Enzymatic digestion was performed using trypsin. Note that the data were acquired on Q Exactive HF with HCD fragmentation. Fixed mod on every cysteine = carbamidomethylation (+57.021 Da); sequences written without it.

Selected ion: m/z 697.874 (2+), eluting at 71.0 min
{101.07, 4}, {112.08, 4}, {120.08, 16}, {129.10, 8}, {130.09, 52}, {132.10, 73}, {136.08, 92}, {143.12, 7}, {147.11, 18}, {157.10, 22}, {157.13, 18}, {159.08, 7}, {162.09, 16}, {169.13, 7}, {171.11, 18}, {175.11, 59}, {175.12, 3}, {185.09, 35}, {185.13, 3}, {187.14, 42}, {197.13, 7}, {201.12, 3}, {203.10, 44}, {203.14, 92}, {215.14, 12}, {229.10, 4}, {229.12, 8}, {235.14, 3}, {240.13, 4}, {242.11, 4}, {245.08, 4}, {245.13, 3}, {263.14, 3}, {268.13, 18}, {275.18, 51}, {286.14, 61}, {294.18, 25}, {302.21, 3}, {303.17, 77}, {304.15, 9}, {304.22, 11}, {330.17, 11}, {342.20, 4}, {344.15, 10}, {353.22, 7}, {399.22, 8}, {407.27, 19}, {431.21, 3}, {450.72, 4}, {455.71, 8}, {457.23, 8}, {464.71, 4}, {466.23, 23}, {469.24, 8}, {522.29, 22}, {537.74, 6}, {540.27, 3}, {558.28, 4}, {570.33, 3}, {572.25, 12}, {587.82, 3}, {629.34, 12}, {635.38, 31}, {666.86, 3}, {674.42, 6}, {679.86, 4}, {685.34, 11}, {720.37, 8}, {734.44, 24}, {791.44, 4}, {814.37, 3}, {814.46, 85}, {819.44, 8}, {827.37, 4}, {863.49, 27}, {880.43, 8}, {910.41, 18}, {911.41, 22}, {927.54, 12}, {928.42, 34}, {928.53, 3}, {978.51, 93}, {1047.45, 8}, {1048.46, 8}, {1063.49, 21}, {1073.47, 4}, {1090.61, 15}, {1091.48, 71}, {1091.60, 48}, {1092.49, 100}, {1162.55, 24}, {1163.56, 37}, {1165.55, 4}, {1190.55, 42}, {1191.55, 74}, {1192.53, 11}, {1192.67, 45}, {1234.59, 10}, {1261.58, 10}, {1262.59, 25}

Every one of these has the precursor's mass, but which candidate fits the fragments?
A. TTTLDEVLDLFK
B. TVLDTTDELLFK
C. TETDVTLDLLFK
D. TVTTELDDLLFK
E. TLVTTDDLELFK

Candidate A.

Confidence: 0.99
What each peak is: y8 978.51 | b3-H2O 286.14 | a2 175.11 | y1-NH3 130.09 | y9 1091.60 | b2 203.10 | b2-H2O 185.09 | y5 635.38 | y7 863.49 | y2 294.18 | y6 734.44 | y4 522.29 | y3 407.27 | y1 147.11 | imm F 120.08 | int TLD 330.17 | int DEV 344.15 | b3 304.15 | b4-H2O 399.22 | y1-H2O 129.10 | int LDEV 457.23 | int EVL 342.20 | y10-H2O 2+ 587.82 | int TTLD 431.21